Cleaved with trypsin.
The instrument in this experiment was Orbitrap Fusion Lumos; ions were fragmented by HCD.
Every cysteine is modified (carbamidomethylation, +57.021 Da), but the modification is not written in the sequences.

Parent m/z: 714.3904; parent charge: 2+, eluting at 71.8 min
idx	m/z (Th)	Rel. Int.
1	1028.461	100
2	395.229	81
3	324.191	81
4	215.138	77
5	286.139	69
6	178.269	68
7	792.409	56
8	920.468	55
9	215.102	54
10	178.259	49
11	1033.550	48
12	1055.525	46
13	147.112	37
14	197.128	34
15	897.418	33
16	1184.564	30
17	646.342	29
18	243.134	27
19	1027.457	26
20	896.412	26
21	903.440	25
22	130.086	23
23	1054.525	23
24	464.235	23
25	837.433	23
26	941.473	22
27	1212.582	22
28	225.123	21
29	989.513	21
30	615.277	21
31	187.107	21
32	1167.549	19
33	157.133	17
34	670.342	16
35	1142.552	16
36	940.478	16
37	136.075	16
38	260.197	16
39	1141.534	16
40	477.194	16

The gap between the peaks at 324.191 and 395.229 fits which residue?
Spacing 71.038 -> alanine (A), residue mass 71.037.

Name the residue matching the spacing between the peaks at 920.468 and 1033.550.
Gap 113.082: leucine or isoleucine (L/I), residue mass 113.084.

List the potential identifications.
(-17.03)-QVLALQSQLTDTK, almost certain, 98%

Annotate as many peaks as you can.
y(1)	147.11
y(4)	464.24
y(7)	792.41
y(8)	920.47
y(9)	1033.55
b(3)	324.19
b(4)	395.23
y(1)-NH3	130.09
y(8)-NH3	903.44

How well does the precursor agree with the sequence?
Calc. m/z 714.3907, error -0.4 ppm.

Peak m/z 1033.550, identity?
Ion y(9) is the peak at m/z 1033.550: the last 9 residues (LQSQLTDTK), charge 1+.

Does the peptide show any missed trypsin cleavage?
None present.

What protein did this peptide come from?
Myosin-10 (MYH10, A0A096P2V3, Papio anubis), residues 1396 to 1408.